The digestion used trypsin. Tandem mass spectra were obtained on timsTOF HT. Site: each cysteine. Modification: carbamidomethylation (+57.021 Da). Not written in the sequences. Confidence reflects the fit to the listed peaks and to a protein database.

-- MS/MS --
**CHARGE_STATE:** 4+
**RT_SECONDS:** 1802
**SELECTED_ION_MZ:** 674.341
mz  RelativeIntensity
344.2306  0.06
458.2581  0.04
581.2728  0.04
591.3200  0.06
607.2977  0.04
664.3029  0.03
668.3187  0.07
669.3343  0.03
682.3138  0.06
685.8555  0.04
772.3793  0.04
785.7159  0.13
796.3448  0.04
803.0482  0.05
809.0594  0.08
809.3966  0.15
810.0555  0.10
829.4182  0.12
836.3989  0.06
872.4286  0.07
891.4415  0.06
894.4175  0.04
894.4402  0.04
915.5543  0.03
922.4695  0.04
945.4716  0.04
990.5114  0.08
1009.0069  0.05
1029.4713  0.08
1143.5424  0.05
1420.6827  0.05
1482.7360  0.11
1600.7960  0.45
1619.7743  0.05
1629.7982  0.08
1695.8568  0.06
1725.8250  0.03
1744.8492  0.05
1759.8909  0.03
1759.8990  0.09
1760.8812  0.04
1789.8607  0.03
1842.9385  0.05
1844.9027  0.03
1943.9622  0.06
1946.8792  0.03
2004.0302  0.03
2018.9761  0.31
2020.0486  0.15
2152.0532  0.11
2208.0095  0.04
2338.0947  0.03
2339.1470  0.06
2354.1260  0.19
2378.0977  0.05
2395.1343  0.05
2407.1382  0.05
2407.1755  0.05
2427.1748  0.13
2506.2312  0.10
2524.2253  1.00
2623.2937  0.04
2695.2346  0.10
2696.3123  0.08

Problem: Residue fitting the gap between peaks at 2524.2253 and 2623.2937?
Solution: Difference 99.0684, in line with valine (V) (residue mass 99.0684).

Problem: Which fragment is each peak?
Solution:
| m/z | ion |
|---|---|
| 915.5543 | y7 |
| 591.3200 | y9²⁺ +HE |
| 1482.7360 | y12 +GED |
| 1629.7982 | y13 +F |
| 872.4286 | y14²⁺ +N |
| 1842.9385 | y15 +V |
| 1943.9622 | y16 +T |
| 2152.0532 | y18 +HA |
| 2354.1260 | y20 +SD |
| 809.0594 | y21³⁺ +A |
| 2524.2253 | y22 +V |
| 2623.2937 | y23 +V |
| 1725.8250 | y14-H2O |
| 2407.1382 | y21-H2O |
| 2506.2312 | y22-H2O |
| 809.3966 | y21³⁺ iso1 |

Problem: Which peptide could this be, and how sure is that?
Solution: AVVASDHATVNFGEDHELNYHLKK
Match confidence: 99%

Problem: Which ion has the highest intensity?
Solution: The peak at m/z 2524.2253 is assigned to y22, which represents the last 22 residues (VASDHATVNFGEDHELNYHLKK), charge 1+.

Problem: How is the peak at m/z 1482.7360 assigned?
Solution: The signal at m/z 1482.7360 is annotated y12: the last 12 residues (GEDHELNYHLKK), charge 1+.

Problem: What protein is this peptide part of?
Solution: Large ribosomal subunit protein bL21 (rplU, A0A3M7LDR0), residues 117 to 140.